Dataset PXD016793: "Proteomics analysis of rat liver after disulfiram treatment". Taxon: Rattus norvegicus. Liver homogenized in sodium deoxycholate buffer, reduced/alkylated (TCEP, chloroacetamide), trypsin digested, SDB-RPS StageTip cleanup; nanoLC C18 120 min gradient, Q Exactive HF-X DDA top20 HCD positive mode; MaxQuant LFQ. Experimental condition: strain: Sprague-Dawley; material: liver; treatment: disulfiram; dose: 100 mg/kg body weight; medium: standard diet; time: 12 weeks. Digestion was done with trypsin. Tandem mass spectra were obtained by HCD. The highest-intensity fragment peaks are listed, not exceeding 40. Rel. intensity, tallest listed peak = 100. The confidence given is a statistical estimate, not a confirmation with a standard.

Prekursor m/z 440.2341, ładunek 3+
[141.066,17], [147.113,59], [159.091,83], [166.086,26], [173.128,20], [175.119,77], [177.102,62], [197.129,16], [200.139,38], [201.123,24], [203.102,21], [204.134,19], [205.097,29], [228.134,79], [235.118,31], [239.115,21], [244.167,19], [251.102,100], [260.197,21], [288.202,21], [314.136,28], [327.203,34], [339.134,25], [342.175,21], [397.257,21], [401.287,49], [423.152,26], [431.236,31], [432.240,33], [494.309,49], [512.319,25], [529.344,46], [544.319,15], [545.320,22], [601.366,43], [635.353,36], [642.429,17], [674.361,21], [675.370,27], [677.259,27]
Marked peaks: y1 +R = 175.12; y2 +L = 288.20; y3 +L = 401.29; y4 +Q = 529.34; y5 +L = 642.43; b2 +HT = 239.12; b6 = 677.26; b6^2 = 339.13; y4-NH3 = 512.32
Top candidate: HTHEGDLQLLR, 99%
Mods: none
Matched intensity: 22%